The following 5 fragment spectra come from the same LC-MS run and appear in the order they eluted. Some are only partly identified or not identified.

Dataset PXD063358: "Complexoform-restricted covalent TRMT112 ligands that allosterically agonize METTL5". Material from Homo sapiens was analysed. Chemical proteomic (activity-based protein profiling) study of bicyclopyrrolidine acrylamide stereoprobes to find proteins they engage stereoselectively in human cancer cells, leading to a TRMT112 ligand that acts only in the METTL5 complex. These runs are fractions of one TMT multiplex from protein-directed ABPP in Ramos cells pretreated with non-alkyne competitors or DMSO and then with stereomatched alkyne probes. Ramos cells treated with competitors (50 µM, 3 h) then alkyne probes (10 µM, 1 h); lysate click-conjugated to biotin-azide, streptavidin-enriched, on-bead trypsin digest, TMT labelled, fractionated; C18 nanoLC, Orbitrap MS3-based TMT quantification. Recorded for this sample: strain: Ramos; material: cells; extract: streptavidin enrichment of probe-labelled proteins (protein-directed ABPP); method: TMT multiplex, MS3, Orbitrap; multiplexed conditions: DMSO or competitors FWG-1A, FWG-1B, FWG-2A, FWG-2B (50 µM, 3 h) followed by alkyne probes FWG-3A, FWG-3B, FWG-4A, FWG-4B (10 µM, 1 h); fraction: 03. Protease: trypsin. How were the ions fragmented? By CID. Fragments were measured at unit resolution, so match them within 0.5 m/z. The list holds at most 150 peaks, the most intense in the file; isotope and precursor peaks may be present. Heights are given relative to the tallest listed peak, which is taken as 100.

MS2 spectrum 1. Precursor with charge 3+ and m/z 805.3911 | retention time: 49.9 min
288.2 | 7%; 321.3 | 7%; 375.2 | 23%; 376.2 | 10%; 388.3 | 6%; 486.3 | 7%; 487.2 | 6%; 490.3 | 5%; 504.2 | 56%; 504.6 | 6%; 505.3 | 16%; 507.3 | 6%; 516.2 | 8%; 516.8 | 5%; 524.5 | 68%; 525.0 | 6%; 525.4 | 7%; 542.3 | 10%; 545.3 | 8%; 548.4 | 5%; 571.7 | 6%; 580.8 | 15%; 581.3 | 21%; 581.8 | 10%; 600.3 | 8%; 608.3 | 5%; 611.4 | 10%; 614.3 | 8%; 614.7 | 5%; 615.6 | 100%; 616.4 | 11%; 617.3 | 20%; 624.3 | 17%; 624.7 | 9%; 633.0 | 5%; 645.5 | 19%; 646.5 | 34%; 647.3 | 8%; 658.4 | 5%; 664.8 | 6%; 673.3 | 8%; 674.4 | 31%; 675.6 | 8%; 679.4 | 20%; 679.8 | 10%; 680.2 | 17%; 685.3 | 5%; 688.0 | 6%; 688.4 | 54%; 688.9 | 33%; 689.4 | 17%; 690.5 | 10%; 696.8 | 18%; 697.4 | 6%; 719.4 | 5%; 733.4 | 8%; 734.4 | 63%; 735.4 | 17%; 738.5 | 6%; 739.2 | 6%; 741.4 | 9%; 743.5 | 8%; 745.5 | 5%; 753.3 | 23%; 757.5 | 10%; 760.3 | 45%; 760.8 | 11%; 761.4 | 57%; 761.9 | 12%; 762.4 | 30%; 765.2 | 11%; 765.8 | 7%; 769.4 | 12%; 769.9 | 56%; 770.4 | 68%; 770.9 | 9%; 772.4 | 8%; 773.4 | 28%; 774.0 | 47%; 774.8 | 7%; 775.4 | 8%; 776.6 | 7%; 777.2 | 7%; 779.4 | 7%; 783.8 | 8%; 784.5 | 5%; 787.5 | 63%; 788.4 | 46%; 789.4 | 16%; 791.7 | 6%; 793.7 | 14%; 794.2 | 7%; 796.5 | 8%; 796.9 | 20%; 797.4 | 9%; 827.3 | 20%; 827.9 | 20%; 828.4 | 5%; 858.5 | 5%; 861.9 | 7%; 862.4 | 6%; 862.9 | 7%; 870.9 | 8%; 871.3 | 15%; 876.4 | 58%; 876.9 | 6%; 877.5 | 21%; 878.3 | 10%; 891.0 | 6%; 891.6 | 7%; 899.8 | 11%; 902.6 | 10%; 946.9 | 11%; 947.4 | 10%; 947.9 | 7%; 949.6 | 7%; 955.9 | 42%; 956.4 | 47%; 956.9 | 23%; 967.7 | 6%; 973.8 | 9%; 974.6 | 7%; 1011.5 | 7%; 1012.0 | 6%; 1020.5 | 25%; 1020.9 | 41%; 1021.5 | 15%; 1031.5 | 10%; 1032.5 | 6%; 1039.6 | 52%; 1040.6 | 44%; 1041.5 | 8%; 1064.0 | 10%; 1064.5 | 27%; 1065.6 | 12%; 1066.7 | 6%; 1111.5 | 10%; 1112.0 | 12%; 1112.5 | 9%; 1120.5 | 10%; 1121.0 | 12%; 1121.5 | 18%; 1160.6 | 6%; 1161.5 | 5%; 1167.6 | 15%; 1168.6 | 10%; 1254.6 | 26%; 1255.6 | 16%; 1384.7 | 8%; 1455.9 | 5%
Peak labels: 288.2 (y(2)), 375.2 (y(3)), 504.2 (y(4)), 617.3 (y(5)), 674.4 (y(6)), 761.4 (y(7)), 876.4 (y(8)), 1039.6 (y(9)), 1167.6 (y(10)), 1254.6 (y(11)), 490.3 (b(2)), 902.6 (b(6)), 1031.5 (b(7)), 1160.6 (b(8)), 580.8 (b(8)(2+)), 624.3 (b(9)(2+)), 688.4 (b(10)(2+)), 769.9 (b(11)(2+)), 827.3 (b(12)(2+)), 870.9 (b(13)(2+)), 956.4 (b(15)(2+)), 1020.9 (b(16)(2+)), 1064.0 (b(17)(2+)), 1121.0 (b(18)(2+)), 486.3 (y(4)-18), 600.3 (y(5)-17), 743.5 (y(7)-18), 858.5 (y(8)-18), 685.3 (b(4)-17), 679.4 (b(10)-18(2+)), 760.8 (b(11)-18(2+)), 1111.5 (b(18)-18(2+)), 1032.5 (b(7)+i), 1040.6 (y(9)+i), 1161.5 (b(8)+i), 1168.6 (y(10)+i), 1255.6 (y(11)+i)
Potential peptides:
1. K[TMTpro]GPDEAEESQYDSGIESLR (probable, 90%)
2. [TMTpro]-KGPDEAEESQYDSGIESLR (unlikely, 10%)
These differ only in where the modification sits.
Bonds covered: 14 of 18

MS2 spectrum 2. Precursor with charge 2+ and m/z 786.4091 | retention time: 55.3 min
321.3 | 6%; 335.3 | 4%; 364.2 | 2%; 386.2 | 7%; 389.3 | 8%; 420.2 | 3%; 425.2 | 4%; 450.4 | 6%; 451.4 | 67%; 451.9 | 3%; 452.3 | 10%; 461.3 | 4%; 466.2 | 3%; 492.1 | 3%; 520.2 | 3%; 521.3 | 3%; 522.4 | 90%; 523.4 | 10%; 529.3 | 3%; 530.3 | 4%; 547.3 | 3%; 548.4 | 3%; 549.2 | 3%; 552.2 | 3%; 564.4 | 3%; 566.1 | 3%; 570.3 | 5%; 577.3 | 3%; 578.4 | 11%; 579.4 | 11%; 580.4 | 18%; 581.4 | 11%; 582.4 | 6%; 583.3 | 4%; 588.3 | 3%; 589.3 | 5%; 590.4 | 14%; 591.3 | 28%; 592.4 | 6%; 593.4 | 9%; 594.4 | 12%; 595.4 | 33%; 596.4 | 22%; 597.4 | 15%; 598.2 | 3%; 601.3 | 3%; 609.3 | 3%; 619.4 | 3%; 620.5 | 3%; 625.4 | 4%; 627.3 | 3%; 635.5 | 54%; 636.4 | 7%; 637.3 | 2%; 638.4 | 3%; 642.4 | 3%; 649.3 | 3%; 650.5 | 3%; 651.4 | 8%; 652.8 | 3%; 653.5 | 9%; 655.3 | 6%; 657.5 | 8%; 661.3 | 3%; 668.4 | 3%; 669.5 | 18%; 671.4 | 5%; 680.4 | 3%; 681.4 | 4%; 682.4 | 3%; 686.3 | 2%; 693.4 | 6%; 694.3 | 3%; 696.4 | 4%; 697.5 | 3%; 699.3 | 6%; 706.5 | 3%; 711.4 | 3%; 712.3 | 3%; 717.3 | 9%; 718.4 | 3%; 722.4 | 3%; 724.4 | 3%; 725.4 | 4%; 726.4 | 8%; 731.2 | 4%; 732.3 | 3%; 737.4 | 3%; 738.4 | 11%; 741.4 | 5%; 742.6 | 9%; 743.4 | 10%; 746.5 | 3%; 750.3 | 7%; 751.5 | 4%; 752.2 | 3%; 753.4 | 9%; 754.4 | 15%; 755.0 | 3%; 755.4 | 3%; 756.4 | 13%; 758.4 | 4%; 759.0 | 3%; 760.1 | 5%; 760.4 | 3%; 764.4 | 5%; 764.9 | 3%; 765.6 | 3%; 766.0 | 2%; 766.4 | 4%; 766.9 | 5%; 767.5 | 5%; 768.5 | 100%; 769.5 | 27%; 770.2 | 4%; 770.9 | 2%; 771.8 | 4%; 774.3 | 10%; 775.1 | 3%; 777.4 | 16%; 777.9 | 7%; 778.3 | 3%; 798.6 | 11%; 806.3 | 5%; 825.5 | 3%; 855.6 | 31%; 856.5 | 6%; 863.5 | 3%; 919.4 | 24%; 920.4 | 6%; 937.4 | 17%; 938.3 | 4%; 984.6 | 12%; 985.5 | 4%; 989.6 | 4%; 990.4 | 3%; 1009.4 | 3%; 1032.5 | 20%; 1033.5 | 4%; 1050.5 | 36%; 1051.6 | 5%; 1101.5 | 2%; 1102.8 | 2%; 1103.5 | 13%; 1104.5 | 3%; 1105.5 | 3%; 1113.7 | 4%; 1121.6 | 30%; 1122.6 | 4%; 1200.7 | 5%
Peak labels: 451.4 (y(1)), 522.4 (y(2)), 635.5 (y(3)), 798.6 (y(4)), 855.6 (y(5)), 984.6 (y(6)), 1113.7 (y(7)), 1200.7 (y(8)), 588.3 (b(5)), 717.3 (b(6)), 774.3 (b(7)), 937.4 (b(8)), 1050.5 (b(9)), 1121.6 (b(10)), 570.3 (b(5)-18), 699.3 (b(6)-18), 756.4 (b(7)-18), 919.4 (b(8)-18), 1032.5 (b(9)-18), 1103.5 (b(10)-18), 777.4 (p-18(2+)), 523.4 (y(2)+i), 636.4 (y(3)+i), 718.4 (b(6)+i), 856.5 (y(5)+i), 920.4 (b(8)-18+i), 938.3 (b(8)+i), 985.5 (y(6)+i), 1033.5 (b(9)-18+i), 1051.6 (b(9)+i), 1104.5 (b(10)-18+i), 1122.6 (b(10)+i)
Potential peptides:
1. EELSEEGYLAK[TMTpro] (confident, 99%)
Bonds covered: 8 of 10

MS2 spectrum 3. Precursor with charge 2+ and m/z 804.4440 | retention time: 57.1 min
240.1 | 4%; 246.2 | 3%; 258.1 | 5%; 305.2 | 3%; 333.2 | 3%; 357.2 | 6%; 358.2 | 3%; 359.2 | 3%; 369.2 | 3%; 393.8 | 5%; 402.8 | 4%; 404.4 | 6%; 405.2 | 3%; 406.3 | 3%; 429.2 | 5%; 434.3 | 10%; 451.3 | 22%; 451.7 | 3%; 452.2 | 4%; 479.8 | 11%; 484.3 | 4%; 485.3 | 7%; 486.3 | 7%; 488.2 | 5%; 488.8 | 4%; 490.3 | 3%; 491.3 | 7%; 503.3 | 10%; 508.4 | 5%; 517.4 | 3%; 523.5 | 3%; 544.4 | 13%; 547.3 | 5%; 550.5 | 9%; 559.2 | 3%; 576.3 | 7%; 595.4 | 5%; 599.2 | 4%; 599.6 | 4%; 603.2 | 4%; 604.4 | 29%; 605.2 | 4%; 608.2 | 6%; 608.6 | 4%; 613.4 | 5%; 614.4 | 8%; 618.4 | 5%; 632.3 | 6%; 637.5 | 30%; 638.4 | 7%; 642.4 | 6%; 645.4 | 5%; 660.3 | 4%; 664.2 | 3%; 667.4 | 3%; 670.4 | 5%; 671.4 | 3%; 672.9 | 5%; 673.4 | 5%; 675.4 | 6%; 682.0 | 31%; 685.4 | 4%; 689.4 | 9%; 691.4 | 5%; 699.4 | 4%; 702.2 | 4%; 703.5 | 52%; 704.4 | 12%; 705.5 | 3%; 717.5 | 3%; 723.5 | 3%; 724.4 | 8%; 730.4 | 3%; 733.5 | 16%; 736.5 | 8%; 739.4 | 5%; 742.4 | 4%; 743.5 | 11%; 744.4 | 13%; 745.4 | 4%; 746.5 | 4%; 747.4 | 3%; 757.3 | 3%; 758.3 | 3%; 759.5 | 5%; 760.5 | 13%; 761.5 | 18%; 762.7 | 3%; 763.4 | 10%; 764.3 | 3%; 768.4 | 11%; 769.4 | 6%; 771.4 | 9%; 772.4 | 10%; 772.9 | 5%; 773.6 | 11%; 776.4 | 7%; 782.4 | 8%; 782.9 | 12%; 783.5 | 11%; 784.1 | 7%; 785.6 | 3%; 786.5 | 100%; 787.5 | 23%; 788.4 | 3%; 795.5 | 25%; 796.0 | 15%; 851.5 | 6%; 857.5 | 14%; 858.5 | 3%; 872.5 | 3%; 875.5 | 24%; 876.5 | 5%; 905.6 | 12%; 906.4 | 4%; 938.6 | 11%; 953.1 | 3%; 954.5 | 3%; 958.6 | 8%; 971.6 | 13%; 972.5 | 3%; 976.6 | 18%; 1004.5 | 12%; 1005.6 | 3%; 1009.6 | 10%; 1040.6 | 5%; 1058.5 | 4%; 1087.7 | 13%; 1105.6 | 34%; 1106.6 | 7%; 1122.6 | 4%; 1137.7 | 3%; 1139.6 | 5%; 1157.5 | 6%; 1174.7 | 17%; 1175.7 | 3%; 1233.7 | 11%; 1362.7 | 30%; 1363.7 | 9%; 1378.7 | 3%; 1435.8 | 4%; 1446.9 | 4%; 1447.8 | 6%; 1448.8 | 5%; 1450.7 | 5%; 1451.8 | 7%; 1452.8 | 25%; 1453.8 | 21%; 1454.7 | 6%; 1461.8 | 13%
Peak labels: 451.3 (y(1)), 550.5 (y(2)), 637.5 (y(3)), 736.5 (y(4)), 851.5 (y(5)), 938.6 (y(6)), 1009.6 (y(7)), 1137.7 (y(8)), 599.2 (b(5)), 670.4 (b(6)), 757.3 (b(7)), 872.5 (b(8)), 971.6 (b(9)), 1058.5 (b(10)), 1157.5 (b(11)), 434.3 (y(1)-17), 1233.7 (y(9)-17), 1362.7 (y(10)-17), 954.5 (b(9)-17), 1040.6 (b(10)-18), 1139.6 (b(11)-18), 795.5 (p-18(2+)), 638.4 (y(3)+i), 972.5 (b(9)+i), 1363.7 (y(10)-17+i)
Potential peptides:
1. LDELQASDVSVK[TMTpro] (confident, 99%)
Bonds covered: 8 of 11

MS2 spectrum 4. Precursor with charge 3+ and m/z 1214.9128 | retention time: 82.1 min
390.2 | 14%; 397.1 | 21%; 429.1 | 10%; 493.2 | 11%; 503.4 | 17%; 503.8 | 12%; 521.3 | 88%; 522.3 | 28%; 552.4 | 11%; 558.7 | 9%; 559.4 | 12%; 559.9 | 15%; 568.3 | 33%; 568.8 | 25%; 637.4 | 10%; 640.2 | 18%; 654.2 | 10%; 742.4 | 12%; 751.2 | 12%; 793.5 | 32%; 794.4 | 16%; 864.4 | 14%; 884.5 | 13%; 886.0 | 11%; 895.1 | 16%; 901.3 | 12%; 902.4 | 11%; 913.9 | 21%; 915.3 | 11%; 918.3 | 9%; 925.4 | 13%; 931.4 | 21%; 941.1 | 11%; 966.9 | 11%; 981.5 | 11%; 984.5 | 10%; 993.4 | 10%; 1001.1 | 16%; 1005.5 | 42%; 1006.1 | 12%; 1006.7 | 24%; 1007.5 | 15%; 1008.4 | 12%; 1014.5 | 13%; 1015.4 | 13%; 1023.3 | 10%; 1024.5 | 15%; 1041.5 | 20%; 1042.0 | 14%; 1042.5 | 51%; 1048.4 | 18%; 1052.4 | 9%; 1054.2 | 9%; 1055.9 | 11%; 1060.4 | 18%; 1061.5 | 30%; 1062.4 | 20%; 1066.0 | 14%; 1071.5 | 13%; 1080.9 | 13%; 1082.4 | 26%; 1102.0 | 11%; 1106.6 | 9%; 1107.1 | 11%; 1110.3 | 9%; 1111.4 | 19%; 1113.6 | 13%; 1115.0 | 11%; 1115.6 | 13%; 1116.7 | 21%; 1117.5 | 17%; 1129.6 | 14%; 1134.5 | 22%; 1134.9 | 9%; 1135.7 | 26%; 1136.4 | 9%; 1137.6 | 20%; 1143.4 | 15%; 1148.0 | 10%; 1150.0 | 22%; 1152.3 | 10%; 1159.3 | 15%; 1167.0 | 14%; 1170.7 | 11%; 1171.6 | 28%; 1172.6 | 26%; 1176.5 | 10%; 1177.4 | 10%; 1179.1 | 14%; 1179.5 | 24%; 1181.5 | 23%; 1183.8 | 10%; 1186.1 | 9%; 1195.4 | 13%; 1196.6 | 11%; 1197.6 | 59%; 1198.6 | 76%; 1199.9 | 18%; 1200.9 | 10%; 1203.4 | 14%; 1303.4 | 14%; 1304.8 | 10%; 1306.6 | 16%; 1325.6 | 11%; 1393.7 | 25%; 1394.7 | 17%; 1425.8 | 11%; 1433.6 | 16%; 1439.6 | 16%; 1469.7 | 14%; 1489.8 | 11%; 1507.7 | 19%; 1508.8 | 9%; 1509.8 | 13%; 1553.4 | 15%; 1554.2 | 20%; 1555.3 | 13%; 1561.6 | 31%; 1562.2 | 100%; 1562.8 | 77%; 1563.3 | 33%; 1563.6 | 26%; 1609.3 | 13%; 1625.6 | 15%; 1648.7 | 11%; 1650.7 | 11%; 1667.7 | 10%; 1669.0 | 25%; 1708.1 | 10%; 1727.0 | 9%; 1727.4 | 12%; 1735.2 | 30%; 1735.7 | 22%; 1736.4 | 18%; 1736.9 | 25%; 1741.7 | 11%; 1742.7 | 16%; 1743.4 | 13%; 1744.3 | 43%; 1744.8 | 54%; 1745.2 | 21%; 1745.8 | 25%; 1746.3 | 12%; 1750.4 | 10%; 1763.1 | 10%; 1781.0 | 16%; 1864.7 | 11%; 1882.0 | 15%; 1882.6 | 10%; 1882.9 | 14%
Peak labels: 793.5 (y(4)), 1005.5 (y(6)), 1134.5 (y(7)), 568.3 (y(7)(2+)), 1306.6 (y(9)), 1393.7 (y(10)), 941.1 (y(14)(2+)), 521.3 (b(2)), 931.4 (b(6)), 1060.4 (b(7)), 1561.6 (b(11)), 1648.7 (b(12)), 1042.5 (b(7)-18), 522.3 (b(2)+i), 794.4 (y(4)+i), 1394.7 (y(10)+i)
Potential peptides:
1. [TMTpro]-SEPPSEENEEESITLC[Carbamidomethyl]LSGDEPDAK[TMTpro]DR picked at isotope +1 (likely, 75%)
2. something unlisted (unlikely, 25%)

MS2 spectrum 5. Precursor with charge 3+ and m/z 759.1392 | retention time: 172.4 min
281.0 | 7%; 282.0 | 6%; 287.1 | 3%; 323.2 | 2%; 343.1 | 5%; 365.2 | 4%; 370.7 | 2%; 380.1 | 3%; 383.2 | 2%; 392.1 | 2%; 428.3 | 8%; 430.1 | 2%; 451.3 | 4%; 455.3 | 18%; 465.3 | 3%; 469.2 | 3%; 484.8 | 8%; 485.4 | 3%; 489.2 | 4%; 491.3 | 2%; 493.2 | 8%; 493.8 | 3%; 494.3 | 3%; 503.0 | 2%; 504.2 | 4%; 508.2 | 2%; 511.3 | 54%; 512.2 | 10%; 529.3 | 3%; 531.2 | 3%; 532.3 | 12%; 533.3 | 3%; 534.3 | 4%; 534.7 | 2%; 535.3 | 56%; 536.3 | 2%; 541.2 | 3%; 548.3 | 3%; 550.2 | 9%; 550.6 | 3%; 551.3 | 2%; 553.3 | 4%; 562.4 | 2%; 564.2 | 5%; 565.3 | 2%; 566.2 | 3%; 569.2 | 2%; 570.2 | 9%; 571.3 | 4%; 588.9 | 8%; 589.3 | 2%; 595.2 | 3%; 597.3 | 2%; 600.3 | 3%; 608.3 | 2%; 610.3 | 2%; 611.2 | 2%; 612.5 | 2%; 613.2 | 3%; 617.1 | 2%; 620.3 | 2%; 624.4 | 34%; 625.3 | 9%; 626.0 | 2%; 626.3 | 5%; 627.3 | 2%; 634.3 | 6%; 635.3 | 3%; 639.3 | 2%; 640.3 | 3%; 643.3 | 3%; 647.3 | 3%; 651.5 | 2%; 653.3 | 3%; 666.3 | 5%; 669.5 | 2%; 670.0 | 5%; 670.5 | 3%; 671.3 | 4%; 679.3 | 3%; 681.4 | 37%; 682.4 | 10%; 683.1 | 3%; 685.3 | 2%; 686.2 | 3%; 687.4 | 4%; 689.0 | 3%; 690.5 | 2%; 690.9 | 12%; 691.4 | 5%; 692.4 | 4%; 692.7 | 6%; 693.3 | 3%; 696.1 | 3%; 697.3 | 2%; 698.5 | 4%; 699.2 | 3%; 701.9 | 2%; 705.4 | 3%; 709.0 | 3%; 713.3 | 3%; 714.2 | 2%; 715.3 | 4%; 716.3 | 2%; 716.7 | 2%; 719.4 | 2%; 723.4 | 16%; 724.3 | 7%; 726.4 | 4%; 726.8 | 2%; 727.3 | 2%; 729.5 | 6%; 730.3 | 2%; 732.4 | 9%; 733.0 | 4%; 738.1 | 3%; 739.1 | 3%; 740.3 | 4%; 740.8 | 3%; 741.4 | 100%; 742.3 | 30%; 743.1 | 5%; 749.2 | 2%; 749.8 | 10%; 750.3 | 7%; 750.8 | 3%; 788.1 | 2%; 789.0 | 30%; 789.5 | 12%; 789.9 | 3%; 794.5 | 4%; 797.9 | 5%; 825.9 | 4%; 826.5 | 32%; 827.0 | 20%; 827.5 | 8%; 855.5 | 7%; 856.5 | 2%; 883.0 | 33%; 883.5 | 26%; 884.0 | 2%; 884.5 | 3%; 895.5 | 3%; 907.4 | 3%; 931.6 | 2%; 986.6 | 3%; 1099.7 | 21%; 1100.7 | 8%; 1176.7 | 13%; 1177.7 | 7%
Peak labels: 511.3 (y(5)), 624.4 (y(6)), 681.4 (y(7)), 794.5 (y(8)), 895.5 (y(9)), 1176.7 (y(12)), 588.9 (y(12)(2+)), 687.4 (b(4)), 986.6 (b(7)), 1099.7 (b(8)), 690.9 (b(11)(2+)), 741.4 (b(12)(2+)), 826.5 (b(14)(2+)), 883.0 (b(15)(2+)), 493.2 (y(5)-18), 732.4 (b(12)-18(2+)), 789.0 (b(13)-18(2+)), 512.2 (y(5)+i), 625.3 (y(6)+i), 682.4 (y(7)+i), 1100.7 (b(8)+i), 1177.7 (y(12)+i)
Potential peptides:
1. [TMTpro]-ALPTVSLLPAITLGLPAPAR (probable, 90%)
Bonds covered: 8 of 19